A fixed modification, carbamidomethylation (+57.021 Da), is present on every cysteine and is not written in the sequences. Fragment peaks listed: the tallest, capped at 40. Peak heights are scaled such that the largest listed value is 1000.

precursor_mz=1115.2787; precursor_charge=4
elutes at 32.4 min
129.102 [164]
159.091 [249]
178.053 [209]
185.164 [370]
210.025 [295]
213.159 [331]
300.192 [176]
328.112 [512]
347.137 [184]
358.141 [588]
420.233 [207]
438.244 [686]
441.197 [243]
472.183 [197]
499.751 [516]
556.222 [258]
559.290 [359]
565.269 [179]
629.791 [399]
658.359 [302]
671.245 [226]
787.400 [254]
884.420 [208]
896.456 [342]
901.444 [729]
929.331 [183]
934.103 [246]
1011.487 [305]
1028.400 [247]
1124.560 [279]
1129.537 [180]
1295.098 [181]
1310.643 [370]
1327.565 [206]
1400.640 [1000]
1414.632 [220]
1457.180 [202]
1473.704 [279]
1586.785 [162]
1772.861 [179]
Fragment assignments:
438.24,y4
896.46,y8
1011.49,y9 +D
1124.56,y10 +I
1310.64,y11 +W
1473.70,y12 +Y
1586.79,y13 +L
1772.86,y14 +W
1400.64,y23²⁺
934.10,y23³⁺
1457.18,y24²⁺ +L
213.16,b2 +LV
300.19,b3 +S
559.29,b5 +MQ
658.36,b6 +V
787.40,b7 +E
901.44,b8 +N
1129.54,b10 +PM
129.10,y1-H2O
420.23,y4-H2O
884.42,b8-NH3
1414.63,b13-H2O
185.16,a2
328.11,internal-PDD
347.14,internal-SMQ
358.14,internal-PME
441.20,internal-LPDD
472.18,internal-ENPM
556.22,internal-PDDID
159.09,imm(W)
ID: LVSMQVENPMESSILPDDIDDEEVWLYWIDSNKEPHGK
Estimated confidence: 0.90
Close rivals: none found
Modified residues: none | Formula: C197H297N47O67S2 | Mass error: +3.1 ppm | Intensity explained: 79% | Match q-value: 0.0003 | Protein: Inositol 1,4,5-trisphosphate-gated calcium channel ITPR2 (Itpr2, Q9Z329) | Residues: 670-707 | Taxon: Mus musculus | Neutral mass: 4457.086 Da | Order not fixed by the main ion series: L1-V2, M4-Q5, P9-M10, E11-I14, P16-V24, S31-E34, P35-K38

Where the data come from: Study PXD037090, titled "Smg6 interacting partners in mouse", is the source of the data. Sampled organism(s): Mus musculus. Conditions of this sample: material: testis lysate; treatment: immunoprecipitation with anti-SMG7. Enzyme: trypsin. Mass spectrometer LTQ Orbitrap Elite, fragmentation HCD.